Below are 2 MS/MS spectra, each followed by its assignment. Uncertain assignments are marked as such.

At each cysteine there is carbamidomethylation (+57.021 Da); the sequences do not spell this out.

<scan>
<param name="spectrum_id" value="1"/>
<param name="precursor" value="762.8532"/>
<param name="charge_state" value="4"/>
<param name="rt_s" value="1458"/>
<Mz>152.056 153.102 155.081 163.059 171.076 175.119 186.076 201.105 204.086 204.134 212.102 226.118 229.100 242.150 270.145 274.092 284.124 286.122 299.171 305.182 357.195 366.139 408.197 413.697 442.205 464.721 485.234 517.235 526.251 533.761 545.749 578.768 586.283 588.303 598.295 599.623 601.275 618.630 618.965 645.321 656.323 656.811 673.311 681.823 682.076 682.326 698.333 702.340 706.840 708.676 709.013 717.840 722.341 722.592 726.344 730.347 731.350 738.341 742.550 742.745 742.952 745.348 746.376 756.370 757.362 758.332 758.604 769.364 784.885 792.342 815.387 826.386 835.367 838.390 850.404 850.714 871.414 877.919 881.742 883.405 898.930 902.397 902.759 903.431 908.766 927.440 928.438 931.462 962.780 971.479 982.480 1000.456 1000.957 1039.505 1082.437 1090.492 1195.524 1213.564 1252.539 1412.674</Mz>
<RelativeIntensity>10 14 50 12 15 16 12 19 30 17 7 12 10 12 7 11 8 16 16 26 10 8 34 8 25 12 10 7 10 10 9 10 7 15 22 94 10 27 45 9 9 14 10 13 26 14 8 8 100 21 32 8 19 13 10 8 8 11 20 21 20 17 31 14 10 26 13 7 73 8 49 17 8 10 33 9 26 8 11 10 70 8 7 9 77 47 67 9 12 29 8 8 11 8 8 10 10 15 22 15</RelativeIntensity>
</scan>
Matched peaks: no assignments
Top hit: unassigned

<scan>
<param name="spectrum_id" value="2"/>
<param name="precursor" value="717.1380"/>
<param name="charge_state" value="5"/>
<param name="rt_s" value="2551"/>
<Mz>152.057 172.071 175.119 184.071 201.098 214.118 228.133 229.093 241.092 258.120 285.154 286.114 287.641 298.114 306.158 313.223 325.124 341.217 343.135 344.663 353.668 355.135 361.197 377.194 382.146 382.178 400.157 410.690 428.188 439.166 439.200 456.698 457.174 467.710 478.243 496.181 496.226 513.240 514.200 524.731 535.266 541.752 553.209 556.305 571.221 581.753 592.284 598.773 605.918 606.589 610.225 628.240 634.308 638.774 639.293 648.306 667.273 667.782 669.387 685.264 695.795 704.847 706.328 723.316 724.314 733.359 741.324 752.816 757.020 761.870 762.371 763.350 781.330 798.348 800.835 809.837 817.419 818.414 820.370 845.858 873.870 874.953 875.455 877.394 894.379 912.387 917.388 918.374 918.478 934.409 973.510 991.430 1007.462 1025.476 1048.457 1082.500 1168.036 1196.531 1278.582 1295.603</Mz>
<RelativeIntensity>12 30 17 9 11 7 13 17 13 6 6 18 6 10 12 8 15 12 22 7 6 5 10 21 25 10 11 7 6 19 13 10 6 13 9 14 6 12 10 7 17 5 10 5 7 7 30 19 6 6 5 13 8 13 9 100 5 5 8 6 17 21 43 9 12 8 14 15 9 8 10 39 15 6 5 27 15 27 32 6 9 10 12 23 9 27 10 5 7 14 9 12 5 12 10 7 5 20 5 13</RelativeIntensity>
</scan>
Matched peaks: no assignments
Top hit: unknown

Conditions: Proteins were cut into peptides with trypsin. The spectra were recorded with HCD fragmentation.